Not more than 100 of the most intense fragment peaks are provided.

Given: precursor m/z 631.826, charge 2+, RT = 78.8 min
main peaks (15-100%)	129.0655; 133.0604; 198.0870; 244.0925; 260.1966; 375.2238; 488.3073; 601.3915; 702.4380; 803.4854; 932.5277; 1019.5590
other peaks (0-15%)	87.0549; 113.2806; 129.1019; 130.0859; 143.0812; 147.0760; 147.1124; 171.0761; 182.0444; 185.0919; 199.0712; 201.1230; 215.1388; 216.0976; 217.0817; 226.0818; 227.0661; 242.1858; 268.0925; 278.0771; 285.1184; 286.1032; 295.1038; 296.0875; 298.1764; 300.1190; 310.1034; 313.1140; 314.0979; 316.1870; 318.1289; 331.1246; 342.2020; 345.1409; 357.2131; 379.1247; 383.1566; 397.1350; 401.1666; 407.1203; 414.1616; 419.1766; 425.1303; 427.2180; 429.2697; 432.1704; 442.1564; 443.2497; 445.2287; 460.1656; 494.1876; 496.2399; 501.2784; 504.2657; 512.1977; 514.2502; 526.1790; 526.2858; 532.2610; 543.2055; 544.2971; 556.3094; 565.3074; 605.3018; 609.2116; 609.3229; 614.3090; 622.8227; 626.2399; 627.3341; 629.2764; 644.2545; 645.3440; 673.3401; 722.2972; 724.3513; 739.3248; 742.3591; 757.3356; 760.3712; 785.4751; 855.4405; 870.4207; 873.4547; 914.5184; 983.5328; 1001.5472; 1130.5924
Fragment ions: 129.10 y1-H2O; 130.09 y1-NH3; 147.11 y1; 199.07 int(SE-H2O); 215.14 int(TL); 216.10 a2; 217.08 int(SE); 226.08 b2-H2O; 227.07 b2-NH3; 242.19 y2-H2O; 244.09 b2; 260.20 y2; 298.18 int(TTL-H2O); 300.12 int(SET-H2O); 313.11 b3-H2O; 314.10 b3-NH3; 316.19 int(TTL); 318.13 int(SET); 331.12 b3; 342.20 int(LLD); 345.14 int(QSE); 357.21 y3-H2O; 375.22 y3; 419.18 int(SETT); 429.27 int(TTLL); 432.17 a4; 442.16 b4-H2O; 443.25 int(TLLD); 445.23 int(ETTL); 460.17 b4; 488.31 y4; 501.28 y9-H2O^2; 543.21 b5-H2O; 565.31 y10-H2O^2; 601.39 y5; 622.82 precursor-H2O^2; 644.25 b6-H2O; 702.44 y6; 757.34 b7-H2O; 785.48 y7-H2O; 803.49 y7; 870.42 b8-H2O; 914.52 y8-H2O; 932.53 y8; 1001.55 y9-H2O; 1019.56 y9; 1130.59 y10-NH3
First choice: N(deam)QSETTLLDLK, high, 95%
Mods: deamidation on N1
Explained intensity: 67%
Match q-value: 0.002
Stretches of unproven order: N1-Q2

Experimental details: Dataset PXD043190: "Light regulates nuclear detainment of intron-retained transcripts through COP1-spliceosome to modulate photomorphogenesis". The sample comes from Arabidopsis thaliana. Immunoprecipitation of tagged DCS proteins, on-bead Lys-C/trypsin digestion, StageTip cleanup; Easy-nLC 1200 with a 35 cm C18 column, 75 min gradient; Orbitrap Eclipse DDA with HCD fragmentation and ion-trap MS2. Sample conditions: genotype: DCS2 overexpression (YFP tag); treatment: immunoprecipitation bait DCS2 (YFP tag). Digestion: trypsin. The fragments were produced by HCD.